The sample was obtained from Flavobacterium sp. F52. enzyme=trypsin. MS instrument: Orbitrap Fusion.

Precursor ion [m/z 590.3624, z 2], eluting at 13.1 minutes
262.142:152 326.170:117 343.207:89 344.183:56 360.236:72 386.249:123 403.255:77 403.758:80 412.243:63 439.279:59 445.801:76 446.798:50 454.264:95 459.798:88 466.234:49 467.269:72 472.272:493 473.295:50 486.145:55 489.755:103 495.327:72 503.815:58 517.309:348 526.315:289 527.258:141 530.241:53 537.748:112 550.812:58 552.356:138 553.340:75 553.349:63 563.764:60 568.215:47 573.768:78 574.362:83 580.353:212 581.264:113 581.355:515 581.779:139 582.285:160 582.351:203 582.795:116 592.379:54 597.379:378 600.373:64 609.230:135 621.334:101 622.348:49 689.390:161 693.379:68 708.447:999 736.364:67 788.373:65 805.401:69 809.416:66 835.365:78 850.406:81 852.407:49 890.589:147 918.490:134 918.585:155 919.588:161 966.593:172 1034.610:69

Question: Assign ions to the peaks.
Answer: [(262.142, "y2"), (326.170, "int(PID)"), (403.255, "b8++"), (403.758, "b8++ isotope"), (439.279, "a5"), (454.264, "y4-H2O"), (459.798, "b9++"), (467.269, "b5"), (472.272, "y4"), (495.327, "int(PGVIK)"), (517.309, "b10++"), (552.356, "a6"), (553.340, "y10-NH3++"), (580.353, "b6"), (581.355, "p-H2O++"), (582.351, "y5-H2O"), (592.379, "int(PGVIKP)"), (600.373, "y5"), (708.447, "b7"), (890.589, "a9"), (918.585, "b9"), (919.588, "b9 isotope"), (966.593, "y9")]

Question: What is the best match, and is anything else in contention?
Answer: GRPGVIKPIDK
ID confidence: 0.99
Other candidates: none

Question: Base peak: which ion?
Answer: The signal at m/z 708.447 corresponds to b7, namely the first 7 residues (GRPGVIK), charge 1+.

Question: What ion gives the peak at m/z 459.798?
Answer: At m/z 459.798 the ion is b9++, which denotes the first 9 residues (GRPGVIKPI), charge 2+.

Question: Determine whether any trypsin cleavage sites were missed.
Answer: None present.

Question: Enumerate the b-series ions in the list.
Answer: b5, b6, b7, b8, b9 and b10.